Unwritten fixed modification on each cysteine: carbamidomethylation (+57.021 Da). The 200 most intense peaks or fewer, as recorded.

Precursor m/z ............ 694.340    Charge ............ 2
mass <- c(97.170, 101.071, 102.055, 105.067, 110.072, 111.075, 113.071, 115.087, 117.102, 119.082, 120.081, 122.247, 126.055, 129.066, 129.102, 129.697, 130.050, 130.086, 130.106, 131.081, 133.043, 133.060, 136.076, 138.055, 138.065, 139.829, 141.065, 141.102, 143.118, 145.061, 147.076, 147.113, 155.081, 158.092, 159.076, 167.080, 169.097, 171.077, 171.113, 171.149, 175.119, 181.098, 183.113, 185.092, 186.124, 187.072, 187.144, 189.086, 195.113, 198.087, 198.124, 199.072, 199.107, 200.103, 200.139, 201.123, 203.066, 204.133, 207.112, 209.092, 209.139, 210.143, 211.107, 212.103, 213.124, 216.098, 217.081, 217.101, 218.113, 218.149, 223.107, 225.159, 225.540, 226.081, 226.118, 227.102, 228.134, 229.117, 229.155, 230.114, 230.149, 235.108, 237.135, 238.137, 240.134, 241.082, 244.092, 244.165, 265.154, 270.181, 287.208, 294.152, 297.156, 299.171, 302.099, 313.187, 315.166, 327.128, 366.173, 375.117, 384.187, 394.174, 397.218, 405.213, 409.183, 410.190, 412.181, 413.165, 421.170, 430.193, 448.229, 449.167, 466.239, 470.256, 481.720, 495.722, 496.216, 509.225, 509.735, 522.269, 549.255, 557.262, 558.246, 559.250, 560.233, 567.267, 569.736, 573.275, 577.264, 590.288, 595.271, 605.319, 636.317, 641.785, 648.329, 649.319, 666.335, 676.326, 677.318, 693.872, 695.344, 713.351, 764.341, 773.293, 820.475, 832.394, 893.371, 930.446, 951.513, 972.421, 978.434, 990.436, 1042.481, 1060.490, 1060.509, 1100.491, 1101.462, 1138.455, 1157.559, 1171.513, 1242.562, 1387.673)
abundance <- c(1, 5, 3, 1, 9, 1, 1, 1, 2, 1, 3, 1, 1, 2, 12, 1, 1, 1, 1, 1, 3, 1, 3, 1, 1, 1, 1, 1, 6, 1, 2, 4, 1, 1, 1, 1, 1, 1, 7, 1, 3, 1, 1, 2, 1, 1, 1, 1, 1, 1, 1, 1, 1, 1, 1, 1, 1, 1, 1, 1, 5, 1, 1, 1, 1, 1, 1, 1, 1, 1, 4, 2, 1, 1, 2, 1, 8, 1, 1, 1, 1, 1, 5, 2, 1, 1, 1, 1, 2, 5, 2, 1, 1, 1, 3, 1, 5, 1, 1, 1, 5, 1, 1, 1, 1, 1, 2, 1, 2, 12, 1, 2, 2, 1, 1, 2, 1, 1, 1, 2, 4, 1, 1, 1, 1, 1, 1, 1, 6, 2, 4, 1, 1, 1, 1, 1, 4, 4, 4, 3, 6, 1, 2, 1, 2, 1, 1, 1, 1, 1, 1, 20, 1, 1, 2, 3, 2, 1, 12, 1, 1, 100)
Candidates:
1. GLVQPESQSEDAK (99%)
Modifications: none
Molecular formula: C57H94N16O24
Explained intensity: 49%
Bond coverage: 7 of 12
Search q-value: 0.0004
Organism: Mus musculus
Marked peaks: immonium Q at 101.071 | immonium E at 102.055 | y1-H2O at 129.102 | y1-NH3 at 130.086 | a2 at 143.118 | y1 at 147.113 | b2 at 171.113 | y2-H2O at 200.139 | y2-NH3 at 201.123 | y2 at 218.149 | b3 at 270.181 | y3-H2O at 315.166 | y9++ at 495.722 | y5 at 549.255 | y7 at 764.341 | y9-H2O at 972.421 | y9 at 990.436 | y10-H2O at 1100.491 | y10-NH3 at 1101.462 | precursor at 1387.673

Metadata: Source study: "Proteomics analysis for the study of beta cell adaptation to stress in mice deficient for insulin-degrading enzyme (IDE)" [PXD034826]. Origin (species): Mus musculus. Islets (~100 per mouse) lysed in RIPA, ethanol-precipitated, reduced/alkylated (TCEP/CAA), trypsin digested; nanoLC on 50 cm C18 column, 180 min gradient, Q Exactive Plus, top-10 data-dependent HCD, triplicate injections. Sample conditions: strain: NOD; material: pancreatic islets. Cleaved with trypsin. Fragment peaks have been charge-reduced to 1+ wherever their charge could be determined.